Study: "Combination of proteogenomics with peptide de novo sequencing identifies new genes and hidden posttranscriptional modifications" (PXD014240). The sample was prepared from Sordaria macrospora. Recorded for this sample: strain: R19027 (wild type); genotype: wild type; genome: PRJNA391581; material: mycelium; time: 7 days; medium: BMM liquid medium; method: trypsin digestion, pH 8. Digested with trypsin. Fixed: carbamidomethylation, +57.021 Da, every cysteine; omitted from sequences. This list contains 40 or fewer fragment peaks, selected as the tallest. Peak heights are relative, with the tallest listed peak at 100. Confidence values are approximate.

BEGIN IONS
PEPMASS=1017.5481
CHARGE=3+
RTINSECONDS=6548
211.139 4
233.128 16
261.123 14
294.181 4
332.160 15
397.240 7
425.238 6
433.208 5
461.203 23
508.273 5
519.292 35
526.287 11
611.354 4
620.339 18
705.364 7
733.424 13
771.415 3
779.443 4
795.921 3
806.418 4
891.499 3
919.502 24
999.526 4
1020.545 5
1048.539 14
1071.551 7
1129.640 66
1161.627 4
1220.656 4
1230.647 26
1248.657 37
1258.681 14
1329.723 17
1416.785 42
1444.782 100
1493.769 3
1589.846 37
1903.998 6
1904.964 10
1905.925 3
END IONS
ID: QSIITPRPGDLSPVPYAEPLWLTPQFK - 0.90
Elemental formula: C144H220N34O39 | Calculated monoisotopic mass: 3049.6277 Da | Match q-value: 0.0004 | Organism: Sordaria macrospora | Precursor neutral mass: 3049.622 Da | Order not fixed by the main ion series: Q1-V14, P15-Y16, P19-L20, P24-Q25, F26-K27
Annotation: 233.128 = internal PY-CO; 261.123 = internal PY; 294.181 = y2; 332.160 = internal PYA; 425.238 = b4-NH3; 461.203 = internal PYAE; 519.292 = y4; 526.287 = b5-NH3; 611.354 = internal PLWLT; 620.339 = y5; 733.424 = y6; 771.415 = b15-NH3++; 779.443 = b7-NH3; 919.502 = y7; 1048.539 = b10-NH3; 1129.640 = y9; 1161.627 = b11-NH3; 1248.657 = b12-NH3; 1258.681 = y10; 1329.723 = y11; 1444.782 = b14-NH3; 1589.846 = y13; 1903.998 = b18-H2O; 1904.964 = b18-NH3